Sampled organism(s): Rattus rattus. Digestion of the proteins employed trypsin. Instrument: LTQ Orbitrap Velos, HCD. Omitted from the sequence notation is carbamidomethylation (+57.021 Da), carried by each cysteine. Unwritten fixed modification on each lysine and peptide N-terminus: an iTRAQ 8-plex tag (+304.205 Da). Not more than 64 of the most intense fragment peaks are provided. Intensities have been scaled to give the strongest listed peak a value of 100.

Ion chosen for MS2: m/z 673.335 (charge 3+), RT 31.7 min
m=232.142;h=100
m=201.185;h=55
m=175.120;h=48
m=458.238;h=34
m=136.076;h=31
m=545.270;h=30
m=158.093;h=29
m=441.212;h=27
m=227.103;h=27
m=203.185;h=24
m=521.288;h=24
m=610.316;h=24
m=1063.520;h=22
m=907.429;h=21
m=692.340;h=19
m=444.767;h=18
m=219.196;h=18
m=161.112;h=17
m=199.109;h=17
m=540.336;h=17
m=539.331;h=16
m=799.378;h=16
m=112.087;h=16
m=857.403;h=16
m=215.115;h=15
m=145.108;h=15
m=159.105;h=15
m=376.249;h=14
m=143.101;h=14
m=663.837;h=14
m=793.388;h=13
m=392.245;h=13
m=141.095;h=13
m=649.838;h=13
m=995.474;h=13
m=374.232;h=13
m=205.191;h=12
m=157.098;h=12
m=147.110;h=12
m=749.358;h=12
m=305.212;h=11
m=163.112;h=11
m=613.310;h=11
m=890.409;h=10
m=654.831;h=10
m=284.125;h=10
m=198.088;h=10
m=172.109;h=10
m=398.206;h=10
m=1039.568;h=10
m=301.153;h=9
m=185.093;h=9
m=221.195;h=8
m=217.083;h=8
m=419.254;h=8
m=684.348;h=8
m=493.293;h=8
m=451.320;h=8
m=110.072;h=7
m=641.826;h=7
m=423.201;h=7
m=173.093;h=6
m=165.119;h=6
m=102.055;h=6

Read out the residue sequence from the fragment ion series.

Precursor m/z 673.335, charge 3+, neutral mass 2016.983 Da.

The y series is read from the C-terminus and starts from water plus a proton (19.018):
y1 175.120: +156.102 = R
y2 232.142: +57.022 = G
y4 458.238: +226.096 = a mass that would fit E + P
y5 545.270: +87.032 = S
y6 692.340: +147.070 = F
y7 793.388: +101.048 = T
y8 907.429: +114.041 = N
y? 1063.520: +156.091 = a mass that would fit R, or G + V
Whole peptide (MH+) minus the last y ion: 954.47 = a gap of unknown composition

We read the b series from the N-terminus, starting from a proton (1.007):
b1 392.245: +391.238 = S with the terminal +304.21
b2 521.288: +129.043 = E
b3 684.348: +163.060 = Y
b4 799.378: +115.030 = D

b 799.378 plus y 1063.520 differs from the neutral mass plus two protons by 156.10 = R

Putting the steps together: SEYDR{156.091}NTFS{226.096}GR. This is not a full sequence.

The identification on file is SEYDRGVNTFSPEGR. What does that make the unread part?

156.091 Da is GV, whose residues add up to 156.090.
226.096 Da is PE, whose residues add up to 226.095.
The whole peptide comes to 2016.981 Da, against 2016.983 measured.

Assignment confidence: very strong
Assigned peaks: 102.055 imm(E), 112.087 imm(R-17), 136.076 imm(Y), 157.098 internal-GV, 158.093 y1-17, 175.120 y1, 185.093 internal-SP, 199.109 internal-PE-28, 215.115 y2-17, 227.103 internal-PE, 232.142 y2, 284.125 internal-PEG, 305.212 whole tag, 392.245 b1, 441.212 y4-17, 458.238 y4, 493.293 a2, 521.288 b2, 545.270 y5, 610.316 y11(2+), 613.310 b8(2+), 654.831 b9-18(2+), 663.837 b9(2+), 684.348 b3, 692.340 y6, 749.358 y13(2+), 793.388 y7, 799.378 b4, 890.409 y8-17, 907.429 y8, 995.474 b6-17, 1063.520 y10